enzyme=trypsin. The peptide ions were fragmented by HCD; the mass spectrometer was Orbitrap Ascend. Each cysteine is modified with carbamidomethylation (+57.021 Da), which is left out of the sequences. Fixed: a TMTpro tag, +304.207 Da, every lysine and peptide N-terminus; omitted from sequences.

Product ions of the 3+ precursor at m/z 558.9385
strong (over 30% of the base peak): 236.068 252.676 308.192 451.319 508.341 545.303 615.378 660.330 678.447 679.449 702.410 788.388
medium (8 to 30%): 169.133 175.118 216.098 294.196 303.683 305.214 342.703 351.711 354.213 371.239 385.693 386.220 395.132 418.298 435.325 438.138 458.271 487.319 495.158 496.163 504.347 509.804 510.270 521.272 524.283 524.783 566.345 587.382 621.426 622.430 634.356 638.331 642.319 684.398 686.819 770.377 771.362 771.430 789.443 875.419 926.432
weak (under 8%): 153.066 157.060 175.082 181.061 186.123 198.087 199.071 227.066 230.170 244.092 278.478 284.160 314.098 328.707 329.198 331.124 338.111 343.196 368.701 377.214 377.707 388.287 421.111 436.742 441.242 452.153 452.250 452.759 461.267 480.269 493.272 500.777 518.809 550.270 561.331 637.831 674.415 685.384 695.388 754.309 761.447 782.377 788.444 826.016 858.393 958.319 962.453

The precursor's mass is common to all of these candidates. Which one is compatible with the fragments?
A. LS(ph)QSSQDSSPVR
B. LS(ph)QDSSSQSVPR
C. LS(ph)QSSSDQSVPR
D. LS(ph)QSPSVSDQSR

Candidate A. Counting the matched b and y ions gives 10 for A, 6 for B, 8 for C and 4 for D.

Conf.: firm
Ion assignments: {"y1": 175.118, "y3(2+)": 186.123, "internal SPV": 284.160, "cleaved tag": 305.214, "internal SQD": 331.124, "y3-17": 354.213, "y3": 371.239, "y7-18(2+)": 385.693, "b1": 418.298, "y4-17": 441.242, "y4": 458.271, "b2-98": 487.319, "y5": 545.303, "b3-98": 615.378, "y6-18": 642.319, "y6": 660.330, "b4-98": 702.410, "y7-18": 770.377, "y7-17": 771.362, "b4-18": 782.377, "y7": 788.388, "b5-98": 789.443, "y8-17": 858.393, "y8": 875.419, "y9": 962.453}